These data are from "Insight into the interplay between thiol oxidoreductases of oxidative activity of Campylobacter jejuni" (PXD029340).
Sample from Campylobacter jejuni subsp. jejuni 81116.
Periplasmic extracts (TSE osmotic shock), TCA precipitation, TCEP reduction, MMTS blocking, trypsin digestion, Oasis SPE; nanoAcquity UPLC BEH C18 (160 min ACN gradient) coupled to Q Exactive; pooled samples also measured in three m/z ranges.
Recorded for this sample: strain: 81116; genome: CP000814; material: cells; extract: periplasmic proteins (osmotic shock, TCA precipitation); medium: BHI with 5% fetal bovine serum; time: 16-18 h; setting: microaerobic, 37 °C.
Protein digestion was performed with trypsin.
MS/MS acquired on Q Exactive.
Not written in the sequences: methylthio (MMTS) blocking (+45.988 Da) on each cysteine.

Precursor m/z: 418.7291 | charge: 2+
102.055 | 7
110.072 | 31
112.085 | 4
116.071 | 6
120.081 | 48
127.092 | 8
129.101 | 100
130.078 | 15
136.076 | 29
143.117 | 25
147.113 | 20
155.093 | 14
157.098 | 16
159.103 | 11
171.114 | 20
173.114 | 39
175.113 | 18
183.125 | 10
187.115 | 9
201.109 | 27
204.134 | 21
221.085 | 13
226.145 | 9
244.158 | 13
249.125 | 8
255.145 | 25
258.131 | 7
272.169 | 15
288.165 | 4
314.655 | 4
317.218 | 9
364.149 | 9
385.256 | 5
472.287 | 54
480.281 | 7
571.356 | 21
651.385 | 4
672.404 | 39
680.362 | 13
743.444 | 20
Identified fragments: [(147.113, "y1"), (204.134, "y2"), (317.218, "y3"), (480.281, "y4"), (680.362, "y6"), (157.098, "b2"), (129.101, "a2"), (364.149, "AEY internal"), (102.055, "Imm-E"), (136.076, "Imm-Y")]
Shortlist:
1. GVAEYLGK, probability 99%
Formula: C38H61N9O12 | Monoisotopic mass: 835.4440 Da | Share of listed intensity explained: 30% | Backbone bonds with an ion: 5 of 7